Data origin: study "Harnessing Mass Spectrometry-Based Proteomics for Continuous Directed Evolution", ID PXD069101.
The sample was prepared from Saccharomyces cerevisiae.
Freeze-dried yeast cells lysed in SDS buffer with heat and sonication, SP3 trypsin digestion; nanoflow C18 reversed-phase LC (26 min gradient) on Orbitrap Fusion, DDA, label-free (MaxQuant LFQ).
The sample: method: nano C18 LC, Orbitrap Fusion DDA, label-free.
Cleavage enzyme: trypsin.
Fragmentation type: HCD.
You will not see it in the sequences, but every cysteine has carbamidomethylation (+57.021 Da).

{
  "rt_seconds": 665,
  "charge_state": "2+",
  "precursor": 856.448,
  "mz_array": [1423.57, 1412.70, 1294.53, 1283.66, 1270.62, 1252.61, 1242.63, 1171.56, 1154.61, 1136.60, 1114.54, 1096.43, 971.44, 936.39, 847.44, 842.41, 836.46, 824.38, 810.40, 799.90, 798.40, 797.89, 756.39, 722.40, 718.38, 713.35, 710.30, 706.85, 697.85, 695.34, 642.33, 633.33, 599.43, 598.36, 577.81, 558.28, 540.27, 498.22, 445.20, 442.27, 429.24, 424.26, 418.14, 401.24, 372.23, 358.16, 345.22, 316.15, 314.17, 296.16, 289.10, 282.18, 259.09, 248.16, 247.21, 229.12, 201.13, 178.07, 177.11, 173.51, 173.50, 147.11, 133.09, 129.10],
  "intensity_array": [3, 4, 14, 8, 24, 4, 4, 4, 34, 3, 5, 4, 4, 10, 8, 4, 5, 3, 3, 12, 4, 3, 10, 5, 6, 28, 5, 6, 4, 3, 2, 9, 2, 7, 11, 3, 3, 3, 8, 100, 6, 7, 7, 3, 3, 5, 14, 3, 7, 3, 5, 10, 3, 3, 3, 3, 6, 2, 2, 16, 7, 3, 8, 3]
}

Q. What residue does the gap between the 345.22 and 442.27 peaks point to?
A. gap=97.05; residue=proline (P); residue mass=97.05

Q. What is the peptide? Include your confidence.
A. ISVEEPSKEDGVPPTK (almost certain)

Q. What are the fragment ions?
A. 129.10 [y1-H2O]; 147.11 [y1]; 201.13 [b2]; 229.12 [int(VE)]; 248.16 [y2]; 259.09 [int(EE)]; 282.18 [b3-H2O]; 296.16 [int(PPT)]; 316.15 [int(SVE)]; 345.22 [y3]; 358.16 [int(VEE)]; 401.24 [a4]; 424.26 [y4-H2O]; 429.24 [b4]; 442.27 [y4]; 445.20 [int(SVEE)]; 540.27 [b5-H2O]; 558.28 [b5]; 577.81 [y11^2]; 598.36 [y6]; 633.33 [y12-H2O^2]; 642.33 [y12^2]; 697.85 [y13-H2O^2]; 706.85 [y13^2]; 756.39 [y14^2]; 799.90 [y15^2]; 847.44 [prec-H2O^2]; 1114.54 [b10]; 1136.60 [y11-H2O]; 1154.61 [y11]; 1171.56 [b11]; 1242.63 [a12]; 1252.61 [b12-H2O]; 1270.62 [b12]; 1283.66 [y12]; 1412.70 [y13]

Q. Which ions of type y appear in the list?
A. y1, y2, y3, y4, y6, y11, y12, y13, y14 and y15.

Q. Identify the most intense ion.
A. m/z 442.27 is identified as y4, representing the last 4 residues (PPTK), charge 1+.

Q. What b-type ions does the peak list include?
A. b2, b4, b5, b10, b11 and b12.

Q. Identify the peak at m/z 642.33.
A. At m/z 642.33: y12^2, corresponding to the last 12 residues (EPSKEDGVPPTK), charge 2+.